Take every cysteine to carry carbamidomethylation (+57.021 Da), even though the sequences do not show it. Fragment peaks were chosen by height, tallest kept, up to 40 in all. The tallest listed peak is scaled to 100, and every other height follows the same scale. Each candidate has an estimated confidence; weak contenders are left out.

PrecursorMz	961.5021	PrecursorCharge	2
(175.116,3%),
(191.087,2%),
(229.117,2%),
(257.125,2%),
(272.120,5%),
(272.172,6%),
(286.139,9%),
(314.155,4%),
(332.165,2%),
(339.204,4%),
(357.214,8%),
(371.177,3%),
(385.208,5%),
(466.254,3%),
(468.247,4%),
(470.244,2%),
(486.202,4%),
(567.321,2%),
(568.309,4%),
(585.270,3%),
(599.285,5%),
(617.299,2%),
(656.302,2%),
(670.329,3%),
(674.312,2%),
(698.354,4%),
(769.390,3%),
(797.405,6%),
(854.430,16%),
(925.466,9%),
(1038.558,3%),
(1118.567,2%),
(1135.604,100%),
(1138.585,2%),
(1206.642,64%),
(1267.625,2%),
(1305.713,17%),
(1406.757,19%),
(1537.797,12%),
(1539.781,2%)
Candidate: LDGVMTVAPLAGPYAGHPR
Conf.: 99%
Alternatives: none close
PTMs: none | Molecular formula: C86H136N24O24S | Precursor mass error: +0.9 ppm | Explained intensity: 88% | Cleavages seen: 14 of 18 | Species: Streptomyces rimosus | Observed mass: 1920.990 Da | Stretches of unproven order: L1-D2, P13-A15, G16-H17
Fragment annotation:
| m/z | ion |
|---|---|
| 175.116 | y1+ |
| 272.172 | y2+ |
| 466.254 | y4+ |
| 797.405 | y7+ |
| 854.430 | y8+ |
| 925.466 | y9+ |
| 1038.558 | y10+ |
| 1135.604 | y11+ |
| 568.309 | y11++ |
| 1206.642 | y12+ |
| 1305.713 | y13+ |
| 1406.757 | y14+ |
| 1537.797 | y15+ |
| 769.390 | y15++ |
| 229.117 | b2+ |
| 286.139 | b3+ |
| 385.208 | b4+ |
| 617.299 | b6+ |
| 1118.567 | y11-NH3+ |
| 599.285 | b6-H2O+ |
| 698.354 | b7-H2O+ |
| 357.214 | a4+ |
| 314.155 | int(VMT-H2O) |
| 332.165 | int(VMT) |
| 339.204 | int(PLAG) |

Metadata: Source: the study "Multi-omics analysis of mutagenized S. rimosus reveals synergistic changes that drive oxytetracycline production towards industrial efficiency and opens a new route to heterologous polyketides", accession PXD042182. Sample origin: Streptomyces rimosus subsp. rimosus. Sample conditions: material: cells. Peptides were generated by digestion with trypsin. MS/MS acquired on Q Exactive HF. Charge deconvolution was applied to those fragments whose charge was readable.